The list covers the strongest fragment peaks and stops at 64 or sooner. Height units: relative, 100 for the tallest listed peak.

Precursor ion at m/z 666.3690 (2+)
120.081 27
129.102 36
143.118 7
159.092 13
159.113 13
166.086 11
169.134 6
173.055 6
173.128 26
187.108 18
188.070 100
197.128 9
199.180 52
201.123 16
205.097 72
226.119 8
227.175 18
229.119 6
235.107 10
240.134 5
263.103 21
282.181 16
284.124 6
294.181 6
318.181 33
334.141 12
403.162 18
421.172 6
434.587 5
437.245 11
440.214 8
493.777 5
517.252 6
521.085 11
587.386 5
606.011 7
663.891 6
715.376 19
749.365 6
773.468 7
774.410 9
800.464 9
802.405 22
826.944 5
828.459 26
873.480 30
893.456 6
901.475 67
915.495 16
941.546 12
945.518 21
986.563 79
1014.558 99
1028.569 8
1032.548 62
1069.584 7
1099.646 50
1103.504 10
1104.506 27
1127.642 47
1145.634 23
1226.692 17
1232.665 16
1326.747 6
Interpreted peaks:
| m/z | ion |
|---|---|
| 159.092 | W immonium |
| 159.113 | a2 |
| 173.055 | internal GD |
| 173.128 | internal SI-CO |
| 187.108 | b2 |
| 199.180 | internal IL-CO |
| 201.123 | internal SI |
| 205.097 | y1 |
| 227.175 | internal IL |
| 282.181 | b3-H2O |
| 318.181 | y2 |
| 715.376 | b7 |
| 773.468 | y6 |
| 774.410 | a8 |
| 802.405 | b8 |
| 873.480 | a9 |
| 901.475 | b9 |
| 945.518 | y8 |
| 986.563 | a10 |
| 1014.558 | b10 |
| 1032.548 | y9 |
| 1099.646 | a11 |
| 1127.642 | b11 |
| 1145.634 | y10 |
| 1232.665 | y11 |
Sequences that fit:
#1 VSISGDRSVILW, 99%
PTMs: none; Chemical formula: C60H98N16O18; Precursor mass error: -0.8 ppm; Explained intensity: 62%; Cleavages seen: 10 of 11; Protein: WD_REPEATS_REGION domain-containing protein (CELE_F46C5.9, G5EFD7); Residues: 107-118; Neutral mass: 1330.723 Da

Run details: The sample material stems from Caenorhabditis elegans. Sample conditions: strain: syp-4::ha(ie29); gfp::cosa-1(meIs8); genotype: HA-tagged SYP-4, GFP-tagged COSA-1; material: meiotic nuclei from germline; time: young adult (48 hours after L1); medium: peptone-enriched nematode growth medium with E. coli OP50; treatment: bait: anti-HA antibody (SYP-4::HA); extract: anti-HA immunoprecipitation, in-gel digestion. Digestion enzyme: chymotrypsin.